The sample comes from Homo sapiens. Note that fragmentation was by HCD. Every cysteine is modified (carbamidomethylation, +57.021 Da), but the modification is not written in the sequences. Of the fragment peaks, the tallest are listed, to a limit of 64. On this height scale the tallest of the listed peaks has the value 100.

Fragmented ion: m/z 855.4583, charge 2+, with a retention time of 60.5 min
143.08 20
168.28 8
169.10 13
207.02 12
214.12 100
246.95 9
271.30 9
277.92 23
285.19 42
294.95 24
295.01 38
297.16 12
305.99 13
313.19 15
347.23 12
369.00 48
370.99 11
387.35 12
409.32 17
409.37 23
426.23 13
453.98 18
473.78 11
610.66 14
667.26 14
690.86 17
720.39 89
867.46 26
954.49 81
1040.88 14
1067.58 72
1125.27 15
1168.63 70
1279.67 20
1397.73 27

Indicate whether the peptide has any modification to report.
None to report.

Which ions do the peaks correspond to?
{"y3": 347.23, "y6": 720.39, "y7": 867.46, "y8": 954.49, "y9": 1067.58, "y10": 1168.63, "y12": 1397.73, "b2": 143.08, "b3": 214.12, "b4": 313.19, "y11-NH3": 1279.67, "y12-NH3^2": 690.86, "a4": 285.19}

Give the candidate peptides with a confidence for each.
  AAAVTQTLSFPFETVK [0.99]

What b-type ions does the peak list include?
b2, b3 and b4.

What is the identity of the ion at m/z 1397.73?
The ion y12 gives the peak at m/z 1397.73; it corresponds to the last 12 residues (TQTLSFPFETVK), charge 1+.

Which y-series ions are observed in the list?
y3, y6, y7, y8, y9, y10 and y12.